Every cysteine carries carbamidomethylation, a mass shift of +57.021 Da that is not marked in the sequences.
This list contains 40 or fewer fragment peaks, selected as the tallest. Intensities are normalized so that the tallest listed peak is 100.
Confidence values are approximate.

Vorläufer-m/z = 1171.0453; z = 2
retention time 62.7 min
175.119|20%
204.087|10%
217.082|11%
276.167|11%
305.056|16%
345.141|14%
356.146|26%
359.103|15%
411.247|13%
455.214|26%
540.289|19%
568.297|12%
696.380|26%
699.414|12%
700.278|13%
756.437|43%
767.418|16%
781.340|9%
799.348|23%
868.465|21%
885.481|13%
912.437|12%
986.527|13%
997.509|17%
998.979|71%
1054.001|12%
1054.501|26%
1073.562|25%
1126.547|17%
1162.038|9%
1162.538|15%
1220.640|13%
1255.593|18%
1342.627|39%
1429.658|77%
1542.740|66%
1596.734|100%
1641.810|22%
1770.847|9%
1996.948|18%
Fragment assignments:
mz,ion
175.119,y1
217.082,b2
345.141,b3
356.146,int(PEE)
411.247,y3
455.214,int(PEEV)
540.289,y4
568.297,int(PEEVL)
696.380,y6
700.278,b6
767.418,y7
781.340,b7-H2O
799.348,b7
868.465,y8
912.437,b8
997.509,y9
998.979,y18++
1054.001,y19-H2O++
1054.501,y19-NH3++
1126.547,y10
1162.038,prec-H2O++
1162.538,prec-NH3++
1255.593,y11
1342.627,y12
1429.658,y13
1542.740,y14
1641.810,y15
1770.847,y16
1996.948,y18
Best match: SEQPEEVLSSEEETAGVEHVR
Confidence in the match: 0.99
Other contenders: none found
Calculated mass: 2340.0717 Da
Intensity explained: 71%
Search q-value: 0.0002
Protein match: Receptor-type tyrosine-protein phosphatase N2 (Ptprn2, P80560)
Taxon: Mus musculus

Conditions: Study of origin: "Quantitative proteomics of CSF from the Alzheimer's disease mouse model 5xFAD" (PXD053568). The sample was prepared from Mus musculus. The study tests how amyloid pathology in the 5xFAD Alzheimer's disease mouse model changes the cerebrospinal fluid proteome, using an improved CSF collection method. CSF from 7-month-old 5xFAD mice and wild-type littermates (n = 5 each) was analysed by label-free LC-MS/MS with both data-dependent and data-independent acquisition. Experimental condition: material: cerebrospinal fluid. Cleavage enzyme: trypsin. Recorded with HCD fragmentation (instrument: Q Exactive HF).